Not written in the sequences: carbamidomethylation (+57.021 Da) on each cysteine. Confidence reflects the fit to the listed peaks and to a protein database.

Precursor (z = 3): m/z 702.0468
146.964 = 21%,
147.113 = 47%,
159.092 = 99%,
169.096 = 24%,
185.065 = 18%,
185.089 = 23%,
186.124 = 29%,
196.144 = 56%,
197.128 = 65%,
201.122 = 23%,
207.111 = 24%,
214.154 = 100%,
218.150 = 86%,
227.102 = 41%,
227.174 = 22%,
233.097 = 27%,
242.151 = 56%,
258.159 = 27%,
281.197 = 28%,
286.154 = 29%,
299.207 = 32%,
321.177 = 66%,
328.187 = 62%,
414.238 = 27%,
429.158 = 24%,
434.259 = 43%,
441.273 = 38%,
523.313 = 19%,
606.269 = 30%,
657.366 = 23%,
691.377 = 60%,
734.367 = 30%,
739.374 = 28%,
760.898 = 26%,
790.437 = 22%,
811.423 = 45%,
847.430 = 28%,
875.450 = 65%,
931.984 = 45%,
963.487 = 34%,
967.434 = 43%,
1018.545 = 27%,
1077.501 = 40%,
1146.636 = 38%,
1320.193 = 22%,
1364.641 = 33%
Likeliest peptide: QILGATSSAEKDLVWAISSK, probability 0.99
PTMs: none
Mass error: -1.2 ppm
Explained intensity: 50%
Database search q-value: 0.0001
Taxon: Aspergillus brasiliensis
Order not shown by the fragments: Q1-I2, G4-A5, S7-E10, D12-L13, W15-A16
What each peak is: y1 147.113, imm. W 159.092, IS internal 201.122, a2 214.154, IL internal 227.174, b2 242.151, VW-28 internal 258.159, VW internal 286.154, y3 321.177, DLV internal 328.187, y4 434.259, y6 691.377, y14^2 760.898, y7 790.437, y15^2 811.423, y17^2 875.450, y18^2 931.984, y9 1018.545, y10 1146.636

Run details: organism=Aspergillus brasiliensis CBS 101740. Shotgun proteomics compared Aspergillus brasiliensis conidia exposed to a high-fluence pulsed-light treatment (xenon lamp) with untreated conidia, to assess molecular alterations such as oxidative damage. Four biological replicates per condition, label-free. Sample conditions: strain: CBS 101740; material: conidia; treatment: pulsed light; dose: 1.24 J/cm2. Protease: trypsin. MS instrument: Q Exactive HF.